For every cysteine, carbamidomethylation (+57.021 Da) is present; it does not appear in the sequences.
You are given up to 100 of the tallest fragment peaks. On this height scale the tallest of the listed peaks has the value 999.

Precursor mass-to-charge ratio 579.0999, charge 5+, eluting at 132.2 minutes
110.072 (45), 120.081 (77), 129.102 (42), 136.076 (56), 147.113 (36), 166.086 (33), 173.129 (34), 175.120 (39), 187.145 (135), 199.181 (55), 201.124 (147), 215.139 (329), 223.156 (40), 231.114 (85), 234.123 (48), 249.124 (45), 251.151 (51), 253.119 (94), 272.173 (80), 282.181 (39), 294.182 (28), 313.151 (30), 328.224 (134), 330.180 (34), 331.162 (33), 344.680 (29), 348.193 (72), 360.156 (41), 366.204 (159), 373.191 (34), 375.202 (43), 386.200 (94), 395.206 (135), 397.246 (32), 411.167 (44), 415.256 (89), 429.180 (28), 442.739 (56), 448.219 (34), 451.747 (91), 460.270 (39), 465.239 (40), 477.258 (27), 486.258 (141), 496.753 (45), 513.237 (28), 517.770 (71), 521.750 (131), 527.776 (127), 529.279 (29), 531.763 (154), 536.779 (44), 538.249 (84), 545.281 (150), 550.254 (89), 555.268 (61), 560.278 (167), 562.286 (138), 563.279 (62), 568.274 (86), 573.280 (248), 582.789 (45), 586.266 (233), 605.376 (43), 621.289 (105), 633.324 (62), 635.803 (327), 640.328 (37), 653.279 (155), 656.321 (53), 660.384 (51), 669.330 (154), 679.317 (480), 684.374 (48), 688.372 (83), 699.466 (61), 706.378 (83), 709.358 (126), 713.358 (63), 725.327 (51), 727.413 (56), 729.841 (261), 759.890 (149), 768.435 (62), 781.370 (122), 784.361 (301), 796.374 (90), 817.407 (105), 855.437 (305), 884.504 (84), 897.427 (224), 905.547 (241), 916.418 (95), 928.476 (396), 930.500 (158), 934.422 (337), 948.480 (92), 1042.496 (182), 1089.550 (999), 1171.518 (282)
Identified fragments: [(110.072, "Imm-H"), (120.081, "Imm-F"), (129.102, "y1-H2O"), (136.076, "Imm-Y"), (147.113, "y1"), (294.182, "y2"), (313.151, "int. TTQ-H2O"), (331.162, "int. TTQ"), (344.680, "b6++"), (348.193, "y3-NH3"), (386.200, "b7-H2O++"), (395.206, "b7++"), (442.739, "b8-H2O++"), (451.747, "b8++"), (496.753, "y10++"), (531.763, "b9++"), (545.281, "y11++"), (568.274, "y5-NH3"), (573.280, "b10-H2O++"), (709.358, "y14++"), (713.358, "y7"), (759.890, "y15++"), (855.437, "y9"), (1089.550, "y11")]
Peptide candidates:
1. HSVNLHTICTPLTTQVPHAAGAGYAFK - 90%
Calculated monoisotopic mass: 2890.4548 Da | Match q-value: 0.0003

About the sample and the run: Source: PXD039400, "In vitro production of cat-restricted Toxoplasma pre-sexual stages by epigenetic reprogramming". Species listed for the study: Homo sapiens and Toxoplasma gondii RH. The sample: strain: RH AP2XII-1 mAID / AP2XI-2 mAID; material: infected human foreskin fibroblast cells; genotype: AP2XII-1 and AP2XI-2 conditional double knockdown (auxin-inducible degron); treatment: indole-3-acetic acid (AP2 depletion); time: 48 h; medium: DMEM with 10% fetal bovine serum. enzyme=trypsin. Acquisition was done on Q Exactive HF.